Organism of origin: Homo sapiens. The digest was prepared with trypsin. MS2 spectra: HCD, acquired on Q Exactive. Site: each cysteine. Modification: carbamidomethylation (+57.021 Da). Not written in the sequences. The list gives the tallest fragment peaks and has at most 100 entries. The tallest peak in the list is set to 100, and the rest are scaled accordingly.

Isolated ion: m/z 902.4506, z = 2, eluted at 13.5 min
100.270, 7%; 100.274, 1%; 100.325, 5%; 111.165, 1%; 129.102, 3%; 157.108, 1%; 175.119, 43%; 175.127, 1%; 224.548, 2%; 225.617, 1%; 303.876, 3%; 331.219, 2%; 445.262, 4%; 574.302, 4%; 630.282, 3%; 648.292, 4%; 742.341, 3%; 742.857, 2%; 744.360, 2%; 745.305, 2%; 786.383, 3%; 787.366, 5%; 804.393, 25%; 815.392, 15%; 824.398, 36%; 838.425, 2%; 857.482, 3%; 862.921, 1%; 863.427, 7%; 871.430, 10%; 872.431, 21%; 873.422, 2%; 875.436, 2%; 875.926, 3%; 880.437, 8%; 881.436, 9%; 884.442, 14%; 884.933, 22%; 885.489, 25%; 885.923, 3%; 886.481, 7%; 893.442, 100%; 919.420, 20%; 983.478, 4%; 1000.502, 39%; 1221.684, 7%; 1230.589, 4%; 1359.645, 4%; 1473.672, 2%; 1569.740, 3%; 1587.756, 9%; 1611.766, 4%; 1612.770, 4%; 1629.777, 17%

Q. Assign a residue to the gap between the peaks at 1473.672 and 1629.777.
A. For a gap of 156.105, the match is arginine (R), with residue mass 156.101.

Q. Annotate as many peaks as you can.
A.
mz,ion
175.119,y1 +R
331.219,y2 +R
445.262,y3 +N
574.302,y4 +E
804.393,y6 +TE
919.420,y7 +N[Deamidated]
824.398,y14²⁺
1000.502,b9
1230.589,b11 +TE
1359.645,b12 +E
1473.672,b13 +N
1629.777,b14 +R
815.392,b14²⁺
157.108,y1-H2O
786.383,y6-H2O
787.366,y6-NH3
983.478,b9-NH3
1611.766,b14-H2O
893.442,prec-H2O²⁺
1612.770,b14-H2O+i

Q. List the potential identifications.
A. RLQSIGTEN[Deamidated]TEENRR - 99%

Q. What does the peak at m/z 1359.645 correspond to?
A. That peak, m/z 1359.645, is b12: the first 12 residues (RLQSIGTENTEE), charge 1+.